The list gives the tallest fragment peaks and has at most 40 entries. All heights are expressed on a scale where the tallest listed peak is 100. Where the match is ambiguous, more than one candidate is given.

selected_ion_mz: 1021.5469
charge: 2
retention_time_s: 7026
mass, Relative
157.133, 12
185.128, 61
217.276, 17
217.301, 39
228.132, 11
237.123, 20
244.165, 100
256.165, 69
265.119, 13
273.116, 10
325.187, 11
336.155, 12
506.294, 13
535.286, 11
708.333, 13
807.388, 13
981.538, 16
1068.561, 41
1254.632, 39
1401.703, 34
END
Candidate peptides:
1) LAALNSAFWSGGTFIYVPK (90%)
Modified residues: none
Formula: C99H144N22O25
Error: +5.8 ppm
Matched intensity: 73%
Bond coverage: 8 of 18
Taxon: Streptococcus mutans
Peaks accounted for:
244.165 y2+
506.294 y4+
981.538 y9+
1068.561 y10+
1254.632 y11+
1401.703 y12+
185.128 b2+
256.165 b3+
157.133 a2+
228.132 int. LN
273.116 int. NSA

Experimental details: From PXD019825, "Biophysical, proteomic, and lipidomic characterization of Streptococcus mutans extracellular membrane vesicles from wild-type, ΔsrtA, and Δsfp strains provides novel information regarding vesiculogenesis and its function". Organism of origin: Streptococcus mutans serotype C. Sample details: material: cytoplasmic membrane; medium: Terleckyj defined medium; genotype: srtA deletion. Digest: trypsin. The instrument in this experiment was Q Exactive HF.